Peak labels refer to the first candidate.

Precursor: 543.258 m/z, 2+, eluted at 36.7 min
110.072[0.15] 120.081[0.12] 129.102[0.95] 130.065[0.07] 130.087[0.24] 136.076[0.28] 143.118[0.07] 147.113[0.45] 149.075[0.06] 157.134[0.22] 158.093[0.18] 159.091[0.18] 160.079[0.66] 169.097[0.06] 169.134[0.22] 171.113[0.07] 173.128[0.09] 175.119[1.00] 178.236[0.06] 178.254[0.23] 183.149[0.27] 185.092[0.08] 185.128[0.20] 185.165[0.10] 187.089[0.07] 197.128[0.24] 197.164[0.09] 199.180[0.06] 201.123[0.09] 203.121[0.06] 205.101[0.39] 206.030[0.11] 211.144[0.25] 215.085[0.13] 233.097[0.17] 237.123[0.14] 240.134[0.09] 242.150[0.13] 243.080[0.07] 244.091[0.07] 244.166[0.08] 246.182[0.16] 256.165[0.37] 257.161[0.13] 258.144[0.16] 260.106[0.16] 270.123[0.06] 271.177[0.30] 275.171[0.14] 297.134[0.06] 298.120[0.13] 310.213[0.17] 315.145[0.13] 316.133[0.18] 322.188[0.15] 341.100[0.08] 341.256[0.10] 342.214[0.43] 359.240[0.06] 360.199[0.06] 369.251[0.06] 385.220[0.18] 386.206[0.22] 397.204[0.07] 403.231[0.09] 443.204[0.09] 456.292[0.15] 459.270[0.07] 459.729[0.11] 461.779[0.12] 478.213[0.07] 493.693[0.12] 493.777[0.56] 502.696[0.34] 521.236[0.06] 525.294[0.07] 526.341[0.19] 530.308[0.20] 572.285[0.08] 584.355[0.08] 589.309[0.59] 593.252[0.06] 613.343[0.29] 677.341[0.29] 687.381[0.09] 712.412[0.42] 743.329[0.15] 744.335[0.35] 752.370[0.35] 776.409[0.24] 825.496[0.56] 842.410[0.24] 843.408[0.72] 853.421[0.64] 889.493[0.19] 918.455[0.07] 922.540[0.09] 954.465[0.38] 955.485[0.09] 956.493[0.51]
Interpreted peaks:
y1 +K	147.113
y2 +Q	275.171
y3 +Q	403.231
y4 +W	589.309
y5 +Y	752.370
y6 +T	853.421
y7 +T	954.465
b2 +MT	233.097
y1-H2O	129.102
y1-NH3	130.087
y2-H2O	257.161
y2-NH3	258.144
y3-H2O	385.220
y3-NH3	386.206
y4-NH3	572.285
b2-H2O	215.085
b3-H2O	316.133
a2	205.101
int WQQ	443.204
int YWQ	478.213
Y immonium	136.076
W immonium	159.091
Rank 1: MTTYWQQK 0.99
Molecular formula: C49H72N12O14S; Monoisotopic mass: 1084.5012 Da; Bonds covered: 7 of 7; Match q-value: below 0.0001; Order not shown by the fragments: none

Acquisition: Species sampled: Moorella thermoacetica ATCC 39073. The sample: strain: ATCC 39073. Proteins were proteolysed with trypsin. MS2 spectra: HCD, acquired on Orbitrap Fusion Lumos.